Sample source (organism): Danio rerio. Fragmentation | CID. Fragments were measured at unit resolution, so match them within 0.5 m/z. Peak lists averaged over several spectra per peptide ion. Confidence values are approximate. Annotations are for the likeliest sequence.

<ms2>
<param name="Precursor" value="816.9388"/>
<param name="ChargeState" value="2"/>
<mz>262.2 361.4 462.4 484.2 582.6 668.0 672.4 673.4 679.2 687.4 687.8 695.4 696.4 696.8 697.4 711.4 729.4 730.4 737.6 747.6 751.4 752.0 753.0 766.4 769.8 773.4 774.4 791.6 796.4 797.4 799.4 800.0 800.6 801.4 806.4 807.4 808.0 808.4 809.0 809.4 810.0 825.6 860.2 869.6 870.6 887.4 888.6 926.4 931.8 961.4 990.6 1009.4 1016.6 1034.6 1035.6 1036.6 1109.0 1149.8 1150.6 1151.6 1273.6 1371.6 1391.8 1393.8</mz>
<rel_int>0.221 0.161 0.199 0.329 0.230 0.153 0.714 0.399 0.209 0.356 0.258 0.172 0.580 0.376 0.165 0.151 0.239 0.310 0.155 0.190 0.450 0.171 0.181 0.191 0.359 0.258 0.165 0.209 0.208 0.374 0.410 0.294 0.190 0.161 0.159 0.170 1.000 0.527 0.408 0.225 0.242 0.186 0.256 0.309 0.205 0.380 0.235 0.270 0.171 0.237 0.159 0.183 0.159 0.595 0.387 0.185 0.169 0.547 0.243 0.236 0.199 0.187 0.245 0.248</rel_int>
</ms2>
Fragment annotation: 262.2 = y_2, 672.4 = y_6, 773.4 = y_7, 887.4 = y_8, 1034.6 = y_9, 668.0 = y_12++, 1391.8 = y_13, 696.4 = y_13++, 484.2 = b_5, 961.4 = b_9, 1371.6 = b_13, 729.4 = b_7-NH3, 808.0 = precursor-H2O++, 673.4 = y_6 isotope, 774.4 = y_7 isotope, 888.6 = y_8 isotope, 1035.6 = y_9 isotope
Peptide matches:
- LQGGKDFNTPLTVSR	0.99
Molecular formula: C71H117N21O23
Protein: PDZ and LIM domain protein 7 (pdlim7, Q6P7E4)
Protein positions: 18-32
Organism: Danio rerio
Residues whose order the peaks leave open: L1-Q2, G4-K5, P10-V13, S14-R15